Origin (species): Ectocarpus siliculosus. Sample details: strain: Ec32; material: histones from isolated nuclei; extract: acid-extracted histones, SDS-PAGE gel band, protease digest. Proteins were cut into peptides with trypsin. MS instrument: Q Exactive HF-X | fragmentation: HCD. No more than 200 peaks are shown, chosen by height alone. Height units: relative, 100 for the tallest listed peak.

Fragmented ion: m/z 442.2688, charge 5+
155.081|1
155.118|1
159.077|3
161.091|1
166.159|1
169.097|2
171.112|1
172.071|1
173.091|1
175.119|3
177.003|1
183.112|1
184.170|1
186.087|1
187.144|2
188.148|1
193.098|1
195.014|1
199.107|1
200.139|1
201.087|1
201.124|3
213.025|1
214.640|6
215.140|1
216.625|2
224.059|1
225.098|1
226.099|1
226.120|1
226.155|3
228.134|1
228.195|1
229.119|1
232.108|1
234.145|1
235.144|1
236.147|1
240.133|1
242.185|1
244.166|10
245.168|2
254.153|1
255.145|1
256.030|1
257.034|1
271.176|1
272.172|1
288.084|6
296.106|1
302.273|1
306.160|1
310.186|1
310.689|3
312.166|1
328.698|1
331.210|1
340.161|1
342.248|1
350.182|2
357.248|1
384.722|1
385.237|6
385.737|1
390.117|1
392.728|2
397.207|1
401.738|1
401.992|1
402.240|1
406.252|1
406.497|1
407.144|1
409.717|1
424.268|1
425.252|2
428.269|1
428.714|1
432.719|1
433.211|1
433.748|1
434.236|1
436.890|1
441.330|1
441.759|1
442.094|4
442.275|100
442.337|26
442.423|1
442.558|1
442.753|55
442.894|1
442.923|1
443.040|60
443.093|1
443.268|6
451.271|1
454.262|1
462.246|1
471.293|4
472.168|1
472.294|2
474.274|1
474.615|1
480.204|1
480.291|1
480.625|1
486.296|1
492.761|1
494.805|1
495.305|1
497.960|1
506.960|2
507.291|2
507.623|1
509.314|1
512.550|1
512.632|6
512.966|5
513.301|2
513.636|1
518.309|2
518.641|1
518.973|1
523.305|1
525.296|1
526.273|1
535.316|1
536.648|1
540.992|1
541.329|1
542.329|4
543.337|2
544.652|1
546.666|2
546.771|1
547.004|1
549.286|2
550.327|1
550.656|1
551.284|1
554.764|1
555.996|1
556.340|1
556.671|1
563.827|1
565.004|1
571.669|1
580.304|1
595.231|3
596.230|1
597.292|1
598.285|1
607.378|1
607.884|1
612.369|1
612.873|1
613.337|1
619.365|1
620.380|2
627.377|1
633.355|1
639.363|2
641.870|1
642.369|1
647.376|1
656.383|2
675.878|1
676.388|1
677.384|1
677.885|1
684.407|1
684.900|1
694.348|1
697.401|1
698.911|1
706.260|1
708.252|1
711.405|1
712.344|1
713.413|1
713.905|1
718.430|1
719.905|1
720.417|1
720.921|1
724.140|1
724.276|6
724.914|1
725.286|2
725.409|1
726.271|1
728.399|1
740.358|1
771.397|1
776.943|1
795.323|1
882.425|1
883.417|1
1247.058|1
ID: KAAPKPRPAAPKPAGNIANLPK (0.90)
Modifications: none
Chemical formula: C100H171N31O25
Monoisotopic mass: 2206.3062 Da
Intensity explained: 11%
Cleavages seen: 10 of 21
Protein: Uncharacterized protein (Esi_0042_0127, D7G0T4)
Residues: 263-284
Measured neutral mass: 2206.308 Da
Peak identities:
b(2)-NH3	183.112
b(2)	200.139
int. PAG	226.120
y(2)-H2O	226.155
int. AAP	240.133
y(2)	244.166
y(2) iso1	245.168
b(3)-NH3	254.153
b(3)	271.176
int. PAGN	340.161
y(3)	357.248
y(7)^2	385.237
y(7)^2 iso1	385.737
y(4)-NH3	454.262
y(4)	471.293
y(4) iso1	472.294
b(15)^3	480.291
b(15)^3 iso1	480.625
b(10)-NH3^2	486.296
b(10)^2	494.805
b(10)^2 iso1	495.305
b(16)^3	518.309
b(16)^3 iso1	518.641
b(16)^3 iso2	518.973
y(5)-NH3	525.296
y(5)	542.329
y(5) iso1	543.337
b(17)^3	555.996
b(12)^2	607.378
b(12)^2 iso1	607.884